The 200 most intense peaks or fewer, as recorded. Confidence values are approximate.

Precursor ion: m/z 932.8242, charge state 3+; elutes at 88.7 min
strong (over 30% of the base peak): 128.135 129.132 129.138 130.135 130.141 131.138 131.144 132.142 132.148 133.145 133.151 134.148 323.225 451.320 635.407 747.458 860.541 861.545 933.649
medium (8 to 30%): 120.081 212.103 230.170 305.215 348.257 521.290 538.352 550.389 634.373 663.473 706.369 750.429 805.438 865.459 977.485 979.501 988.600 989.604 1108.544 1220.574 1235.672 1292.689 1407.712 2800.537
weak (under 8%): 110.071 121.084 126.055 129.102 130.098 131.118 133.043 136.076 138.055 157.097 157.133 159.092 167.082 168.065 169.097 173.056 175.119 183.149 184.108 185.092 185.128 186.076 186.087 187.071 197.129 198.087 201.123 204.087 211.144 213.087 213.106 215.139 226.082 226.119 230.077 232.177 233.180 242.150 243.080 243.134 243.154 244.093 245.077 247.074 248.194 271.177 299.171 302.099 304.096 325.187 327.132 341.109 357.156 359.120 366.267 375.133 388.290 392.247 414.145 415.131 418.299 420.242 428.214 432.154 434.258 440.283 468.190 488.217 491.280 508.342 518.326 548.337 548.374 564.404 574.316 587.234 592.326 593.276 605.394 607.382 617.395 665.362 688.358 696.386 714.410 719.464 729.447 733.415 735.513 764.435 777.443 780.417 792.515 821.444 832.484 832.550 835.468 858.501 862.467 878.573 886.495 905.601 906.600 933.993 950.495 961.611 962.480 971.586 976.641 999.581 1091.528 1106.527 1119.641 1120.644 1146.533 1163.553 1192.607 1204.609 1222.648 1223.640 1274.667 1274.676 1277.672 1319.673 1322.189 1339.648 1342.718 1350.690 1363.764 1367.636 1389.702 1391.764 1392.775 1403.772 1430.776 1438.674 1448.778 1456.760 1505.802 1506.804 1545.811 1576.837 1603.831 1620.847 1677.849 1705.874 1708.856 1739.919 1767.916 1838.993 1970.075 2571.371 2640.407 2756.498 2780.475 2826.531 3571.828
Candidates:
1) (tmtpro)-SELLIQMDGVGGALENDDPSK(tmtpro) (0.99)
Mods: a TMTpro tag on the N-terminus and a TMTpro tag on K21
Theoretical neutral mass: 2795.4508 Da
Mass error: -0.0 ppm
Bonds covered: 14 of 20
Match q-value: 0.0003
Protein: Katanin p60 ATPase-containing subunit A-like 1 (Katnal1, Q5XIK7)
Protein's organism: Rattus norvegicus
Measured neutral mass: 2795.451 Da
Matched peaks:
- reporter ion, 128.135
- int. GV-CO, 129.102
- reporter ion, 129.132
- reporter ion, 129.138
- reporter ion, 130.135
- reporter ion, 130.141
- reporter ion, 131.138
- reporter ion, 131.144
- reporter ion, 132.142
- reporter ion, 132.148
- reporter ion, 133.145
- reporter ion, 133.151
- reporter ion, 134.148
- int. GV, 157.097
- int. AL-CO, 157.133
- int. PS-H2O, 167.082
- int. DG, 173.056
- int. PS, 185.092
- int. AL, 185.128
- int. GGA, 186.087
- int. DP, 213.087
- int. EL-CO, 215.139
- int. EN-H2O, 226.082
- int. ND, 230.077
- int. IQ, 242.150
- int. EL, 243.134
- int. IQ 13C, 243.154
- int. EN, 244.093
- int. MD, 247.074
- int. GGAL, 299.171
- int. MDG, 304.096
- cleaved tag, 305.215
- int. END-H2O, 341.109
- int. END, 359.120
- int. QMD, 375.133
- b1, 392.247
- int. ALEN, 428.214
- int. QMDG, 432.154
- y1, 451.320
- int. IQMD, 488.217
- b2, 521.290
- y2, 538.352
- y3-H2O, 617.395
- b3, 634.373
- y3, 635.407
- a4, 719.464
- b4-H2O, 729.447
- b4, 747.458
- y4, 750.429
- a5, 832.550
- b5, 860.541
- b5 13C, 861.545
- y5, 865.459
- y6-NH3, 962.480
- y6, 979.501
- b6, 988.600
- y7-NH3, 1091.528
- y7, 1108.544
- b7, 1119.641
- y8-NH3, 1204.609
- b9-NH3, 1274.667

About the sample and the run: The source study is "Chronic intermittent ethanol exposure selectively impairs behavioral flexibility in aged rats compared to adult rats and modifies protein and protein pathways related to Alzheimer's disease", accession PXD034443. The biological material was derived from Rattus norvegicus. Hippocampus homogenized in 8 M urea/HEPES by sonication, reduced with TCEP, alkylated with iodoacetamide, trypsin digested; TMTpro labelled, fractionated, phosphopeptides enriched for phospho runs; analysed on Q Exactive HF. Conditions of this sample: material: hippocampus; time: aged (70 weeks old at start); tmt mix: ethanol gavage and water gavage rats; fraction: 20. Digestion of the proteins employed trypsin. The instrument in this experiment was Q Exactive HF.